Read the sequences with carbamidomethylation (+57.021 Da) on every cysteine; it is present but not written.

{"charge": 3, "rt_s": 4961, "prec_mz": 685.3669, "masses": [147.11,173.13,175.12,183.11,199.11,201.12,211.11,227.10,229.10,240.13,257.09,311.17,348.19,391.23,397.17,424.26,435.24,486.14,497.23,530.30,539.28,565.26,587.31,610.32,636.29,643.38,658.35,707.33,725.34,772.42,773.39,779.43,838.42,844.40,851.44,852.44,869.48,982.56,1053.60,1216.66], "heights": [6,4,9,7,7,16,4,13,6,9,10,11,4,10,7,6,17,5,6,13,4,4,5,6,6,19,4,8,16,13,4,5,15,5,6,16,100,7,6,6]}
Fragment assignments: 869.48 [y8], 643.38 [y6], 435.24 [y8²⁺], 725.34 [b8], 201.12 [a2], 838.42 [b9], 227.10 [int. PE], 772.42 [y7], 530.30 [y5], 311.17 [int. PAAA], 240.13 [int. PAA], 175.12 [y1], 707.33 [b8-H2O], 199.11 [int. PE-CO], 982.56 [y9], 397.17 [b4-H2O], 1053.60 [y10], 636.29 [b7-H2O], 1216.66 [y11], 424.26 [int. PAAAI], 587.31 [int. PAAAIY], 348.19 [int. AIY], 211.11 [b2-H2O], 565.26 [b6-H2O]
Peptide candidates: {"EVADPAAAIYAIPELANLGR": "90%"}
Modifications: none | Chemical formula: C92H148N24O29 | Theoretical neutral mass: 2053.0844 Da | Precursor error: -2.7 ppm | Bond coverage: 9 of 19 | Taxon: Phaeodactylum tricornutum | Order not shown by the fragments: E1-A8, A16-G19

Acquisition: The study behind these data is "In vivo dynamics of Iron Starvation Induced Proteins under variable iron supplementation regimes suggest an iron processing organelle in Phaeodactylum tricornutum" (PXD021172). The origin of the sample is Phaeodactylum tricornutum. Sample conditions: material: cells. Proteins were digested with trypsin. What were the spectra measured on? Q Exactive Plus.